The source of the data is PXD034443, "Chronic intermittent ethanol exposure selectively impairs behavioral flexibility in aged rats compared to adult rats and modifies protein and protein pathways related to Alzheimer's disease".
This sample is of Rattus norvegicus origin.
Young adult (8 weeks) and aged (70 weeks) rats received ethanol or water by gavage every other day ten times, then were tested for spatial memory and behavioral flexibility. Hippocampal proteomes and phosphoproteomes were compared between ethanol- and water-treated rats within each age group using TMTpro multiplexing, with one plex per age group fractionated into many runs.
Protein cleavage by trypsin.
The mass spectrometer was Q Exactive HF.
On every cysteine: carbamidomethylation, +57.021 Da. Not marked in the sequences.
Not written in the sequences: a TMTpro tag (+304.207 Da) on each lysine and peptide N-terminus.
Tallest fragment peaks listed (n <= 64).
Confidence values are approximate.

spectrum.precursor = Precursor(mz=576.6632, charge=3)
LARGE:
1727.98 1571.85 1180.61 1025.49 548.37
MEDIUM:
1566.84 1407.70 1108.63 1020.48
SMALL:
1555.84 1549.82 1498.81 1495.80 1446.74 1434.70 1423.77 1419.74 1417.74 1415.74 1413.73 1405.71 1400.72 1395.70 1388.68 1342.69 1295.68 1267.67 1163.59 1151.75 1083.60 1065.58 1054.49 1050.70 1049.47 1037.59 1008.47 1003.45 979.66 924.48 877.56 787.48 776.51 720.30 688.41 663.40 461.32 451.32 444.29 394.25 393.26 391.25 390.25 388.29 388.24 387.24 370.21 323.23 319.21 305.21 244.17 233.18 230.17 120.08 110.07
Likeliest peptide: RPFVTCDPK
Posterior probability: 99%
PTMs: only the fixed ones; Calculated monoisotopic mass: 1726.9686 Da; Error: -0.5 ppm; Intensity explained: 41%; Backbone bonds with an ion: 5 of 8; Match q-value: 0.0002; Protein match: Dopamine beta-hydroxylase (Dbh, Q05754)
Ions assigned: immonium F = 120.08, cleaved tag = 305.21, y1 = 451.32, b1 = 461.32, y2 = 548.37, y3 = 663.40, b3-NH3 = 688.41, int(PFVTCD) = 720.30, b4-NH3 = 787.48, y5 = 924.48, a6 = 1037.59, b6 = 1065.58, b7-NH3 = 1163.59, b7 = 1180.61, y8 = 1267.67, precursor = 1727.98